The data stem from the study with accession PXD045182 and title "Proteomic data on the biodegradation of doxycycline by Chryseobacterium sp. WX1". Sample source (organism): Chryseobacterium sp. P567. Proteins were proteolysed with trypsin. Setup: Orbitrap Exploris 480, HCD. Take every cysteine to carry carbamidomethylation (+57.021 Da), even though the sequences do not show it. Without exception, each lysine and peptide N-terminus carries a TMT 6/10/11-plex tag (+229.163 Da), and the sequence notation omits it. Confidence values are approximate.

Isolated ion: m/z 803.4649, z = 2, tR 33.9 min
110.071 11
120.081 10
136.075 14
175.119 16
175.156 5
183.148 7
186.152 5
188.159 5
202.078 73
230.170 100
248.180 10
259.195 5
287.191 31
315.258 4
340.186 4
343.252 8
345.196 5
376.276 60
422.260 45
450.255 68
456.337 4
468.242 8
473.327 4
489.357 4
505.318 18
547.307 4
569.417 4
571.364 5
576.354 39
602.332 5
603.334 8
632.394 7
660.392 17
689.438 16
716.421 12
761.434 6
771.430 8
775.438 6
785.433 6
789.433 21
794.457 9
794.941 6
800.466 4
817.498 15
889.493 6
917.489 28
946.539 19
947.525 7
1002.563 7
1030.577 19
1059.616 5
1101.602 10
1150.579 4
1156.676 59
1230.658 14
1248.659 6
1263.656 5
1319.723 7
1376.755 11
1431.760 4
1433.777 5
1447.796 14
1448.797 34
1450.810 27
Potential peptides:
1. GYPIEQIAEK, confident, 99%
Modified residues: only the fixed ones
Theoretical neutral mass: 1604.9180 Da
Mass error: -1.7 ppm
Share of listed intensity explained: 64%
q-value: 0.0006
Measured neutral mass: 1604.915 Da
Residues whose order the peaks leave open: none
Fragment assignments:
mz,ion
230.170,tag ion
450.255,b2
376.276,y1
1156.676,y8
422.260,a2
576.354,y3
287.191,b1
917.489,b6
789.433,b5
1030.577,b7
946.539,y6
505.318,y2
660.392,b4
689.438,y4
817.498,y5
136.075,imm Y
1230.658,b9
794.457,precursor-H2O^2
771.430,b5-H2O
468.242,internal PIEQ
632.394,a4
889.493,a6
761.434,a5
259.195,a1
1059.616,y7
547.307,b3
340.186,internal PIE
800.466,y5-NH3